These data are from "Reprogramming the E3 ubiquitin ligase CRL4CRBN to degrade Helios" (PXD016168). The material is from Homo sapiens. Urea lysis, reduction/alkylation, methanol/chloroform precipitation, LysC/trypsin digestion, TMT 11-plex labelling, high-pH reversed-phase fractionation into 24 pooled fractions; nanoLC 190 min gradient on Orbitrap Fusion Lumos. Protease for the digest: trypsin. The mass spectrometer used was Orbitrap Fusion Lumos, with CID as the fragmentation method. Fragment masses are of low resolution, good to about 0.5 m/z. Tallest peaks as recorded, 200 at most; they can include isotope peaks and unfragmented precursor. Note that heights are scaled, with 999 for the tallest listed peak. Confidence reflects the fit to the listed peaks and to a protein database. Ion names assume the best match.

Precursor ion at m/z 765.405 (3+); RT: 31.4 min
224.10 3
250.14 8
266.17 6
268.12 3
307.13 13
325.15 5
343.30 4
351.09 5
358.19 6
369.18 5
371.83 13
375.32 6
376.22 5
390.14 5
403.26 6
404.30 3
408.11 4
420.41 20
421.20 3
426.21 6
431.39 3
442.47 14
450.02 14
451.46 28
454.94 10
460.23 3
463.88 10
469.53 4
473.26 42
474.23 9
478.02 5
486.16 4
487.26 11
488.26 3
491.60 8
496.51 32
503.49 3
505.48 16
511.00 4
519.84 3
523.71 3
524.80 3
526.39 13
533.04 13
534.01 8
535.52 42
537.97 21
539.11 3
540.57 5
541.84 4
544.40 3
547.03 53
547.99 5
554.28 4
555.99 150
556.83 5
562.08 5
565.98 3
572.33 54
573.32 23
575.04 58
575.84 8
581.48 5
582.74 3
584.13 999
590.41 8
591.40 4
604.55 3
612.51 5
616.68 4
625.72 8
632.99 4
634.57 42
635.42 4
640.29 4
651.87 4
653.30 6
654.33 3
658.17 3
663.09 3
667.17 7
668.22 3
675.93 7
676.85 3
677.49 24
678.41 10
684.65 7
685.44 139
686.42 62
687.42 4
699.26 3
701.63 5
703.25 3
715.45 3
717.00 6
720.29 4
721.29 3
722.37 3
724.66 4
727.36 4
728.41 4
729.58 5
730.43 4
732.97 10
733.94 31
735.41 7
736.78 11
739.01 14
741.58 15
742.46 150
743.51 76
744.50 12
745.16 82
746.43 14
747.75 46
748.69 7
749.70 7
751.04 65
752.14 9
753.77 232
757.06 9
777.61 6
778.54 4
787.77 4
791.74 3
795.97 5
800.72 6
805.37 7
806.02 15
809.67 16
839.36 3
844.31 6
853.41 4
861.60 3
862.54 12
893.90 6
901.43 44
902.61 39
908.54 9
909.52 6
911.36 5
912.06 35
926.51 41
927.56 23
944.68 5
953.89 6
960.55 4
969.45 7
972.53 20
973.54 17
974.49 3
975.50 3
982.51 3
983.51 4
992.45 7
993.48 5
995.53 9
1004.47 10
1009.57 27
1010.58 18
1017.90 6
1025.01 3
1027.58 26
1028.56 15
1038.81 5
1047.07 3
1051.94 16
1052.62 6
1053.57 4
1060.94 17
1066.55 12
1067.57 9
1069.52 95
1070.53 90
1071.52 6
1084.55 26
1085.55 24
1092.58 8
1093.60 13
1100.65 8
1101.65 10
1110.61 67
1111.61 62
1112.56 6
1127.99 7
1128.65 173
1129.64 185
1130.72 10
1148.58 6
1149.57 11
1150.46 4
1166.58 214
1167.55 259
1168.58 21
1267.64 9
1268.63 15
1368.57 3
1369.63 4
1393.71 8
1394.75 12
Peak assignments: 677.49 (y6+) | 901.43 (y8+) | 1069.52 (y10+) | 535.52 (y10++) | 1166.58 (y11+) | 584.13 (y11++) | 634.57 (y12++) | 473.26 (b2+) | 685.44 (b4+) | 742.46 (b5+) | 926.51 (b7+) | 1027.58 (b8+) | 1128.65 (b9+) | 1009.57 (b8-H2O+) | 1110.61 (b9-H2O+) | 555.99 (b9-H2O++) | 474.23 (b2+ iso1) | 678.41 (y6+ iso1) | 686.42 (b4+ iso1) | 743.51 (b5+ iso1) | 927.56 (b7+ iso1) | 1010.58 (b8-H2O+ iso1) | 1028.56 (b8+ iso1)
Suggested sequence: [TMT6plex]-QDVLGPSTTPPAHSSSNTIR [0.99]
Mods: a TMT 6/10/11-plex tag on the N-terminus | Formula: C94[13C]4H161N28[15N]O34 | Matched intensity: 50% | Bonds covered: 9 of 19 | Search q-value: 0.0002 | Taxon: Homo sapiens | Observed mass: 2293.193 Da